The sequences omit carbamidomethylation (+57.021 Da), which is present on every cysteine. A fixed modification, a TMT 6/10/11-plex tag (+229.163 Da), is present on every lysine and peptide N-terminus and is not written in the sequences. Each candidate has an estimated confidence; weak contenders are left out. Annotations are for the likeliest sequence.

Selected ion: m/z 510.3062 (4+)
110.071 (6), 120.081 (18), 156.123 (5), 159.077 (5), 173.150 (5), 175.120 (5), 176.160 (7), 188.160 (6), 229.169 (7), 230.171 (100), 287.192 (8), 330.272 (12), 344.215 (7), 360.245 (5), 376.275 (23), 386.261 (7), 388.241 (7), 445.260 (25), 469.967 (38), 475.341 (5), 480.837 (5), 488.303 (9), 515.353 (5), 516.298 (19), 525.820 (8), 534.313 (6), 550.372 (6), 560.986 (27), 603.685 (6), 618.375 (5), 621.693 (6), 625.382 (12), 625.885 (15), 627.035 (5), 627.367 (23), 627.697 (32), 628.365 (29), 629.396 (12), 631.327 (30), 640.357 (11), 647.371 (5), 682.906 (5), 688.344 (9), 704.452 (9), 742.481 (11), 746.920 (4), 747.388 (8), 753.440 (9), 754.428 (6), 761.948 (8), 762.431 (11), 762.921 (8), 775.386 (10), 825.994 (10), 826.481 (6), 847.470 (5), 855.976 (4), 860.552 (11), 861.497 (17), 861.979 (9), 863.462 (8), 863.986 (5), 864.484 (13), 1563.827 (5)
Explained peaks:
- immonium F, 120.08
- whole tag, 230.17
- b1, 287.19
- a2, 360.25
- y1, 376.28
- b2, 388.24
- b3, 445.26
- y8³⁺, 469.97
- a4, 488.30
- y2-NH3, 515.35
- b4, 516.30
- y5-NH3²⁺, 550.37
- y3-NH3, 629.40
- b5, 631.33
- b9²⁺, 640.36
- b6, 688.34
- y8²⁺, 704.45
- y4-NH3, 742.48
- a7, 747.39
- y9-NH3²⁺, 753.44
- y9²⁺, 761.95
- b7, 775.39
- y11²⁺, 825.99
Best hit: GTGAN(deam)GSFKLNRK
Reliability: 0.99
Share of listed intensity explained: 51%
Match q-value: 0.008
From protein: H1.10 linker histone (H1f10, A0A991ENW0)
Residues: 157-169
Measured neutral mass: 2037.196 Da

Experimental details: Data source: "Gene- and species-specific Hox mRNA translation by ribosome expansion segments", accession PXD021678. Sample source (organism): Mus musculus. Sample details: strain: C3H/10T1/2; material: cell lysate; extract: 4xS1m aptamer RNA pulldown, RNase A eluate. Digest: trypsin. Tandem mass spectra were obtained on LTQ Orbitrap Elite by means of HCD fragmentation.